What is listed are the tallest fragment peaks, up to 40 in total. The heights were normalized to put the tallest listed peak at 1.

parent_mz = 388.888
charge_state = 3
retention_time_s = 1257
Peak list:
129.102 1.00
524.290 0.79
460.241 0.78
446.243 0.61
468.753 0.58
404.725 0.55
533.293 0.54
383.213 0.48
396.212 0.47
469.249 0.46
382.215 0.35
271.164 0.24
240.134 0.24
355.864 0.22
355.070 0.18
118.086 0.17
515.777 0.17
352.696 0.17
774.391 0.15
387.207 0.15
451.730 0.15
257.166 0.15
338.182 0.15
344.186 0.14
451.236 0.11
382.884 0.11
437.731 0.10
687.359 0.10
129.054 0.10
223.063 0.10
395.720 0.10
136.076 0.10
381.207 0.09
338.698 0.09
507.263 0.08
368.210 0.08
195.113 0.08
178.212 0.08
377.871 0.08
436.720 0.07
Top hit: RVREYSQKV (near certain, 99%)
Molecular formula: C50H85N17O15 | Theoretical neutral mass: 1163.6411 Da | Share of listed intensity explained: 41% | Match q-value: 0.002 | Protein match: Tetratricopeptide repeat protein 9C (TTC9C, Q8N5M4)
Interpreted peaks:
* 524.290 = b8++
* 460.241 = b7++
* 383.213 = precursor-NH3+++
* 396.212 = b6++
* 271.164 = b4++
* 118.086 = y1
* 515.777 = b8-NH3++
* 352.696 = b5++
* 774.391 = b6-NH3
* 387.207 = b6-H2O++
* 451.730 = b7-NH3++
* 344.186 = b5-NH3++
* 451.236 = b7-H2O++
* 382.884 = precursor-H2O+++
* 687.359 = b5-NH3
* 136.076 = Y immonium

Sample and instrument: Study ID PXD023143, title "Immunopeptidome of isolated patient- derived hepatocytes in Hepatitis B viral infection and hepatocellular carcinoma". The material is from Homo sapiens. Conditions of this sample: extract: HLA-I bound peptides (immunoprecipitation). The peptides were not produced by a protease digestion step. Instrument: Orbitrap Fusion Lumos (fragmentation by HCD).